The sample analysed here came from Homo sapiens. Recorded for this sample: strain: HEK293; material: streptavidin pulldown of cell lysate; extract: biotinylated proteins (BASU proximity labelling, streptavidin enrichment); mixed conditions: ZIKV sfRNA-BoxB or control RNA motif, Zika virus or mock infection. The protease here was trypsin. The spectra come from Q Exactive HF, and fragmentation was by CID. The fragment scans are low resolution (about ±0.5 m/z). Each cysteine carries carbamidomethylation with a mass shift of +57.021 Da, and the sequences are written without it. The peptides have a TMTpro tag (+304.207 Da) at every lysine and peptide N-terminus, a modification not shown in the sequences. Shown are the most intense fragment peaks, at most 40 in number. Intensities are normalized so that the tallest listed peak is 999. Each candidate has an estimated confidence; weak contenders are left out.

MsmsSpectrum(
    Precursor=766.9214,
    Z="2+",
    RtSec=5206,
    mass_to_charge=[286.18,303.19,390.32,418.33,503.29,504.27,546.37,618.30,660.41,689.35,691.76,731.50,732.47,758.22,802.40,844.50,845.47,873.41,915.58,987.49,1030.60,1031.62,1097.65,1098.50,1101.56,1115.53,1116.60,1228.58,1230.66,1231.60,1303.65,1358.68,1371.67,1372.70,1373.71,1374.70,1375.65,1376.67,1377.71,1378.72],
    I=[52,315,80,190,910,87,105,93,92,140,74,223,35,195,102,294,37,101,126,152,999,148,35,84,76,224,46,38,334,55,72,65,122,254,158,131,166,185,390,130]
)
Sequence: LQNAIADAEQR
How sure: near certain, 99%
Not ruled out: none
Mods: only the fixed ones | Monoisotopic mass: 1531.8279 Da | Matched intensity: 76% | Bond coverage: 10 of 10 | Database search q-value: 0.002 | Source protein: Keratin, type II cytoskeletal 5 (KRT5, P13647) | Residues: 410-420 | Specificity: one end was not made by the enzyme | Residues the ladder does not order: none
Peaks accounted for: y2-NH3 (286.18), y2 (303.19), a1 (390.32), b1 (418.33), y4 (503.29), y4 13C (504.27), b2 (546.37), y5 (618.30), b3 (660.41), y6 (689.35), b4 (731.50), b4 13C (732.47), precursor-H2O++ (758.22), y7 (802.40), b5 (844.50), b5 13C (845.47), y8 (873.41), b6 (915.58), y9 (987.49), b7 (1030.60), b7 13C (1031.62), y10-H2O (1097.65), y10-NH3 (1098.50), b8 (1101.56), y10 (1115.53), y10 13C (1116.60), b9 (1230.66), b9 13C (1231.60), b10 (1358.68)